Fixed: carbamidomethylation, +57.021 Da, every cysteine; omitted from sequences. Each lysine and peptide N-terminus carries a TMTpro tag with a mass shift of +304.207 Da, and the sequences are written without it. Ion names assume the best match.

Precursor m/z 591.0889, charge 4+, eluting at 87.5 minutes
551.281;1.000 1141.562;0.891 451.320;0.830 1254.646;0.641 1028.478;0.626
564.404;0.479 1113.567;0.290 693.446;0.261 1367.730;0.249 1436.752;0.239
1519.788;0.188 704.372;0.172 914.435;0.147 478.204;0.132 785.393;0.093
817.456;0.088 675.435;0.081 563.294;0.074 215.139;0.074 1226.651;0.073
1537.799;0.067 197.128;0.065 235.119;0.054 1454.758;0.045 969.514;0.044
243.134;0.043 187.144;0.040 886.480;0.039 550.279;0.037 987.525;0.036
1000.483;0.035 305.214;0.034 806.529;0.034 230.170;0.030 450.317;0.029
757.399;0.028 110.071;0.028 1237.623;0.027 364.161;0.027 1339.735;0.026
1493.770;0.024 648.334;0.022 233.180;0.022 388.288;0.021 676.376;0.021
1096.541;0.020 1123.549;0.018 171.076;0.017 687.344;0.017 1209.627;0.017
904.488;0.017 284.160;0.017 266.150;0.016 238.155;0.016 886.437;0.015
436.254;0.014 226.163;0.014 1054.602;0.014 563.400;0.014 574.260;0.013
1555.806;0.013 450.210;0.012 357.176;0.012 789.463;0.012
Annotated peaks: Imm-H at 110.07 | TL-CO internal at 187.14 | TL-H2O internal at 197.13 | TL internal at 215.14 | y1²⁺ at 226.16 | PH internal at 235.12 | LE internal at 243.13 | cleaved tag at 305.21 | ENI internal at 357.18 | PHE internal at 364.16 | b1 at 436.25 | y1 at 451.32 | PHEN internal at 478.20 | b2 at 551.28 | y2 at 564.40 | b3 at 648.33 | y3-H2O at 675.44 | y3 at 693.45 | PHENIL internal at 704.37 | a4 at 757.40 | b4 at 785.39 | y4 at 806.53 | a5 at 886.44 | b5 at 914.44 | a6 at 1000.48 | b6 at 1028.48 | a7 at 1113.57 | b7-H2O at 1123.55 | b7 at 1141.56 | a8 at 1226.65 | b8-NH3 at 1237.62 | b8 at 1254.65 | a9 at 1339.74 | b9 at 1367.73 | b10-H2O at 1436.75 | b10 at 1454.76 | b11-H2O at 1537.80 | b11 at 1555.81
Candidates: {"MDPHENILLSTLEIK": "99%"}
Elemental formula: C93[13C]14H179N21[15N]4O31S; Monoisotopic mass: 2360.3271 Da; Precursor mass error: -0.2 ppm; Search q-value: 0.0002; Protein match: Gamma-aminobutyric acid receptor subunit beta-2 (Gabrb2, P63138); Species: Rattus norvegicus; Measured neutral mass: 2360.326 Da

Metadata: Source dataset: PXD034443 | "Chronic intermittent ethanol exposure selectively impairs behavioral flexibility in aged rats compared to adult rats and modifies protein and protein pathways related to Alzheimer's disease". Biological source: Rattus norvegicus. Experimental condition: material: hippocampus; time: aged (70 weeks old at start); tmt mix: ethanol gavage and water gavage rats; fraction: 17. The digest was prepared with trypsin. Data were collected on Q Exactive HF.